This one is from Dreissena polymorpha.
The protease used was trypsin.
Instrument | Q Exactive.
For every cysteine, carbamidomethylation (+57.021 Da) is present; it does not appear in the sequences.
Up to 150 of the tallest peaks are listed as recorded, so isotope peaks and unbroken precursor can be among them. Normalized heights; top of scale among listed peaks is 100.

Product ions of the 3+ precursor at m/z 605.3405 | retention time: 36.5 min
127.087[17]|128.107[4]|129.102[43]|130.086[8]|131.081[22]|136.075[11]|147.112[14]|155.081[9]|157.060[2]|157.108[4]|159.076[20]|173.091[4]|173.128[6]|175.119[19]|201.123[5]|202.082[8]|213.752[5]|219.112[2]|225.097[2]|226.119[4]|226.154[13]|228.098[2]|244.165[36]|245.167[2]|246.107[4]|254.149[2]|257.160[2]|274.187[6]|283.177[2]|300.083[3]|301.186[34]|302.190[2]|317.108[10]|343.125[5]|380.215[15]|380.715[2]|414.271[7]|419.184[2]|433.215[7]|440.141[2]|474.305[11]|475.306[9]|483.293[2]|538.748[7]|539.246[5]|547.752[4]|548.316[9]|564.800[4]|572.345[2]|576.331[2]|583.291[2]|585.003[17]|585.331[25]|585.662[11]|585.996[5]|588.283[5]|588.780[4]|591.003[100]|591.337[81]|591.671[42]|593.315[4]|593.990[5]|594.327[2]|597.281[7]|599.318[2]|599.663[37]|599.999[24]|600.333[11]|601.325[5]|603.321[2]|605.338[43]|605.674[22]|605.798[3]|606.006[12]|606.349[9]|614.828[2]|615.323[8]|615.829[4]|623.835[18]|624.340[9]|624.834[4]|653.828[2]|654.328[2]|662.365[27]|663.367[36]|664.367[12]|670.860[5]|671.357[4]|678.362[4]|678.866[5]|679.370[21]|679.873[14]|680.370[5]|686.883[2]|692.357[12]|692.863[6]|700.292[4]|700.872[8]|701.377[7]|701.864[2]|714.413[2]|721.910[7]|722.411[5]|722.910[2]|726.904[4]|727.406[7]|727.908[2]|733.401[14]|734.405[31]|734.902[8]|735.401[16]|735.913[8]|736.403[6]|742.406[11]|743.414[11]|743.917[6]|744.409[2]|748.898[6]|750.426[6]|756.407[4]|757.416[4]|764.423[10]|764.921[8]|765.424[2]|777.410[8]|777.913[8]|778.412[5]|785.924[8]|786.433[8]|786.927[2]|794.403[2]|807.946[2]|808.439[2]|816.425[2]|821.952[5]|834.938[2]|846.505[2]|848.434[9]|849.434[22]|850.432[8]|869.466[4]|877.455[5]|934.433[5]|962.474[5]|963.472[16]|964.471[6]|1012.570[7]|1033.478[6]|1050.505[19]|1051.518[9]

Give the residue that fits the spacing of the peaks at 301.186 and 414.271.
That is a gap of 113.085, so it matches leucine or isoleucine (L/I) (residue mass 113.084).

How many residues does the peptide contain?
16 residues.

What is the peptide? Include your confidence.
RFELGRPASNTK[Carbamyl]IGPK [fairly confident, 90%]

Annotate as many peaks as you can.
129.102 y1-H2O, 130.086 y1-NH3, 147.112 y1, 226.154 y2-H2O, 244.165 y2, 245.167 y2 isotope, 283.177 y3-H2O, 301.186 y3, 302.190 y3 isotope, 380.215 b6²⁺, 380.715 b6²⁺ isotope, 414.271 y4, 433.215 b3, 564.800 b10²⁺, 599.663 p-NH3³⁺, 599.999 p-NH3³⁺ isotope, 600.333 p-NH3³⁺ 2nd isotope, 603.321 b5, 605.338 p³⁺, 605.674 p³⁺ isotope, 606.006 p³⁺ 2nd isotope, 615.323 b11²⁺, 615.829 b11²⁺ isotope, 692.357 b12-NH3²⁺, 692.863 b12-NH3²⁺ isotope, 700.872 b12²⁺, 701.377 b12²⁺ isotope, 742.406 b6-NH3, 748.898 b13-NH3²⁺, 757.416 b13²⁺, 777.410 b14-NH3²⁺, 777.913 b14-NH3²⁺ isotope, 778.412 b14-NH3²⁺ 2nd isotope, 785.924 b14²⁺, 786.433 b14²⁺ isotope